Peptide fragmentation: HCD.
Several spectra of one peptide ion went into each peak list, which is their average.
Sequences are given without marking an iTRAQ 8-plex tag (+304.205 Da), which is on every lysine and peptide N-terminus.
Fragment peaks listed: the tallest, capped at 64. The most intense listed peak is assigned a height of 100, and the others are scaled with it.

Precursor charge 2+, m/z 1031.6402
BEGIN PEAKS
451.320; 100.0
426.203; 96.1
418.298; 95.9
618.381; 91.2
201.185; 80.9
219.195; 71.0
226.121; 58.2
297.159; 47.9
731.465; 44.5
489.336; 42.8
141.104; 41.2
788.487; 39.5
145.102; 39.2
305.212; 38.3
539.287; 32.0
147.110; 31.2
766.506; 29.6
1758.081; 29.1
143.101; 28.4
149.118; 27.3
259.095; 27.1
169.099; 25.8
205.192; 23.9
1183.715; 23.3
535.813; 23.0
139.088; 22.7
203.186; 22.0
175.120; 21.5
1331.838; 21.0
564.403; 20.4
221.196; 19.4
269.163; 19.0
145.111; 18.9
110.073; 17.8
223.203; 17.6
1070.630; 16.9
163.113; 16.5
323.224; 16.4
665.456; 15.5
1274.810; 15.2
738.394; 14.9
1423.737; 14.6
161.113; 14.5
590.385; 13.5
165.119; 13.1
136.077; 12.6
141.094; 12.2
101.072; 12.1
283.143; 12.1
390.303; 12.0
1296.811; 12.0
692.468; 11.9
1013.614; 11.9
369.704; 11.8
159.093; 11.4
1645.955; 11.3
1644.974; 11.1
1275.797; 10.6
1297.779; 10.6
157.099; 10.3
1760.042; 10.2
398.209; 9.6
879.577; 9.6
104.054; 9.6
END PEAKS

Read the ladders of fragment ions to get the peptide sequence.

Charge 2+ and m/z 1031.6402 put the neutral mass of the precursor at 2061.266 Da.

Starting from water plus a proton (19.018), the y series reads from the C-terminus:
y1 451.320: +432.302 = K(+304.21)
y2 564.403: +113.083 = L/I
y3 665.456: +101.053 = T
y4 766.506: +101.050 = T
y5 879.577: +113.071 = L/I
y 1274.810: +395.233 = a stretch that the mass alone does not identify
y 1331.838: +57.028 = G
Delta mass, final y ion to intact peptide (MH+): 730.44 = a stretch that the mass alone does not identify

b ions, from the N-terminus, starting at a proton (1.007):
b1 418.298: +417.291 = L/I with the terminal +304.21
b2 489.336: +71.038 = A
b3 618.381: +129.045 = E
b4 731.465: +113.084 = L/I
b5 788.487: +57.022 = G
b7 1013.614: +225.127 = possibly P + Q (order not shown)
b8 1070.630: +57.016 = G
b9 1183.715: +113.085 = L/I
b10 1296.811: +113.096 = L/I

Reading, N- to C-terminus: LAELG[225.127]GLLTTLK (unresolved stretches are given as masses). L is written for L/I.

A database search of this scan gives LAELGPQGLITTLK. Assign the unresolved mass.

225.127 Da is PQ, whose residues add up to 225.111.
Peptide mass: 2061.266 Da (calculated).

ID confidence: very strong
Assigned peaks:
mz,ion
101.072,immonium Q
283.143,internal-GPQ
305.212,intact tag
390.303,a(1)
418.298,b(1)
451.320,y(1)
489.336,b(2)
564.403,y(2)
590.385,a(3)
618.381,b(3)
665.456,y(3)
731.465,b(4)
766.506,y(4)
788.487,b(5)
879.577,y(5)
1013.614,b(7)
1070.630,b(8)
1183.715,b(9)
1274.810,y(9)
1275.797,y(9) M+1
1296.811,b(10)
1331.838,y(10)
1644.974,y(13)
1645.955,y(13) M+1